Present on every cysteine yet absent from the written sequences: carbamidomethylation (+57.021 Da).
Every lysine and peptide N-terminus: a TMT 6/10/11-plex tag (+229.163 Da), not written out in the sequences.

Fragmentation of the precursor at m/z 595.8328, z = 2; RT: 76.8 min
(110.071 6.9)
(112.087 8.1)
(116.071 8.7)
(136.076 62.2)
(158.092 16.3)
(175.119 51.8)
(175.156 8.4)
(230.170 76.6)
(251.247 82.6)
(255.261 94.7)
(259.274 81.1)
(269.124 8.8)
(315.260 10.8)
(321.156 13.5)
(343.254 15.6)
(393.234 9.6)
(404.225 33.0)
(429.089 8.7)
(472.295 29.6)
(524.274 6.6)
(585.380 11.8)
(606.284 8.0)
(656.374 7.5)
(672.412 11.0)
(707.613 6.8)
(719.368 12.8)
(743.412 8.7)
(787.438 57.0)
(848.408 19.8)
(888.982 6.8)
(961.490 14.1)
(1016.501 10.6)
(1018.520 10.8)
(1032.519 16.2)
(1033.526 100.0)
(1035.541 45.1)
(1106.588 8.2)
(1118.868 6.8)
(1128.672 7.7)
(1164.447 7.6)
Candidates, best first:
* IEISDTQR (99%)
Monoisotopic mass: 1189.6506 Da; Precursor mass error: +0.4 ppm; Explained intensity: 36%; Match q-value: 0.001; Protein: Solute carrier family 13 (Sodium-dependent dicarboxylate transporter), member 2/3/5 (MGAL_10B021332, A0A8B6BYI2); Protein's organism: Mytilus galloprovincialis; Neutral mass: 1189.651 Da
Fragment matches: 175.119: y1; 404.225: y3; 606.284: y5; 719.368: y6; 848.408: y7; 343.254: b1; 472.295: b2; 585.380: b3; 672.412: b4; 787.438: b5; 158.092: y1-NH3; 315.260: a1; 112.087: imm R-NH3; 230.170: whole tag

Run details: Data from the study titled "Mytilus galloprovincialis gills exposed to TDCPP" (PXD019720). The sample was sourced from Mytilus galloprovincialis. Experimental condition: run type: fraction series; material: gills; mixed conditions: control, solvent control (acetone) and TDCPP 10 µg/L at 7 and 28 days; extract: high pH reversed-phase peptide fraction; fraction: fraction 2. The proteins had been digested by trypsin. Instrument = LTQ Orbitrap Elite.